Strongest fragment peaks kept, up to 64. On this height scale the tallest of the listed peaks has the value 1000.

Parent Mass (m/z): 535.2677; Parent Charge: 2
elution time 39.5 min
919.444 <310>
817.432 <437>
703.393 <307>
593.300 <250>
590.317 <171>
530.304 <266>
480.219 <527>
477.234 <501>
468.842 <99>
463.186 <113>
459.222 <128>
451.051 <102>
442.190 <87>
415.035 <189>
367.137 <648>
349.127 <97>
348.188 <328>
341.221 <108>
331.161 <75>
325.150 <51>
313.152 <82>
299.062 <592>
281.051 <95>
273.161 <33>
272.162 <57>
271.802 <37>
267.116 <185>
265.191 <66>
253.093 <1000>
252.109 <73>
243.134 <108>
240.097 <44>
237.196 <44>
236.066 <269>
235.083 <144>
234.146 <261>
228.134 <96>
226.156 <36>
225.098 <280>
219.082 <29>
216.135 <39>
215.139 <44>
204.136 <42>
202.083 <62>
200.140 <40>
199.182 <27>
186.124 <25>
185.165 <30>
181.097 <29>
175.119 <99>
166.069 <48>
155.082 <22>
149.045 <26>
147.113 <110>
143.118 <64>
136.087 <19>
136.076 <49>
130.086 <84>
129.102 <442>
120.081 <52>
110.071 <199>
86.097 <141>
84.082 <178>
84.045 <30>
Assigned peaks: 84.045 -> imm(E-H2O) | 84.082 -> imm(K-NH3) | 86.097 -> imm(L/I) | 110.071 -> imm(H) | 129.102 -> y1-H2O | 130.086 -> y1-NH3 | 147.113 -> y1 | 200.140 -> internal NL-CO | 202.083 -> internal NS | 215.139 -> internal LE-CO | 216.135 -> y2-H2O | 225.098 -> a2 | 228.134 -> internal NL | 234.146 -> y2 | 235.083 -> b2-H2O | 243.134 -> internal LE | 252.109 -> internal HN | 253.093 -> b2 | 331.161 -> y3-NH3 | 341.221 -> internal NLL | 348.188 -> y3 | 349.127 -> b3-H2O | 367.137 -> b3 | 459.222 -> y4-H2O | 463.186 -> b4-NH3 | 477.234 -> y4 | 480.219 -> b4 | 590.317 -> y5 | 593.300 -> b5 | 703.393 -> y6 | 817.432 -> y7
Best hit: DHNLLENSK (99%)
Elemental formula: C44H72N14O17; Calculated monoisotopic mass: 1068.5200 Da; Backbone bonds with an ion: 7 of 8; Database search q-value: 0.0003; Precursor neutral mass: 1068.521 Da

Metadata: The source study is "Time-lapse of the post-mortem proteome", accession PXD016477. Species of origin: Mus musculus. Protein digestion was performed with trypsin. The experiment used Q Exactive as its mass spectrometer.